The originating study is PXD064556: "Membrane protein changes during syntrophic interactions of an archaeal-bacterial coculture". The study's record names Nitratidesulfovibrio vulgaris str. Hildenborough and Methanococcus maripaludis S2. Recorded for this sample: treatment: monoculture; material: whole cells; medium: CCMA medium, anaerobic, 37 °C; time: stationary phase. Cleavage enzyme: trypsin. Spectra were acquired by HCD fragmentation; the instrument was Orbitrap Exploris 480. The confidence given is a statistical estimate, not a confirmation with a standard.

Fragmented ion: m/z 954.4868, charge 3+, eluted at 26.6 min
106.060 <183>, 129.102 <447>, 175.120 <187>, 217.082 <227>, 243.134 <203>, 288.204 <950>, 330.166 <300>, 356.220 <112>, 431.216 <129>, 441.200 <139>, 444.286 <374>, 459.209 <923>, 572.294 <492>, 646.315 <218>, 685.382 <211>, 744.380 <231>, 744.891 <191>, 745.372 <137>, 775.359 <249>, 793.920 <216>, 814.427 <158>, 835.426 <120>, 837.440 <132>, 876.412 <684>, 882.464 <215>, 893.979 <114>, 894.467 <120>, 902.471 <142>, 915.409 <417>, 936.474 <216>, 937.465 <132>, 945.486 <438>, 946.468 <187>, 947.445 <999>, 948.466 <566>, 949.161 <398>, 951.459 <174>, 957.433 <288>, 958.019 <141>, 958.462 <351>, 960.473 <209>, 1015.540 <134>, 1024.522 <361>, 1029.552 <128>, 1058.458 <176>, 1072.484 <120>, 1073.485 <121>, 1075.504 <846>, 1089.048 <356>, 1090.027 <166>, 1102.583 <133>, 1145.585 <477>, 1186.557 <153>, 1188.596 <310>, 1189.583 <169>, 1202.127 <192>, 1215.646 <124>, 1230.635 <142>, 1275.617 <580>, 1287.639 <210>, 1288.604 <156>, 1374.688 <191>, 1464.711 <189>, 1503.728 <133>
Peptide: TDLEILEKSNSKEVSLQATENEDIR (prob. 0.50) or TDLELLEKSNSKEVSLQATENEDIR (prob. 0.50)
Observed mass: 2860.439 Da
Interpreted peaks, assuming the first:
175.120: y1
288.204: y2
646.315: y5
775.359: y6
876.412: y7
947.445: y8
1075.504: y9
1188.596: y10
1275.617: y11
1374.688: y12
1503.728: y13
960.473: y17^2
1024.522: y18^2
1089.048: y19^2
1145.585: y20^2
1202.127: y21^2
882.464: y23^3
217.082: b2
330.166: b3
459.209: b4
572.294: b5
685.382: b6
814.427: b7
1029.552: b9
1230.635: b11
744.380: b13^2
793.920: b14^2
837.440: b15^2
893.979: b16^2
958.019: b17^2
1287.639: b23^2
951.459: y17-18^2
441.200: b4-18
431.216: a4
948.466: precursor-18^3
243.134: int LE
356.220: int LEI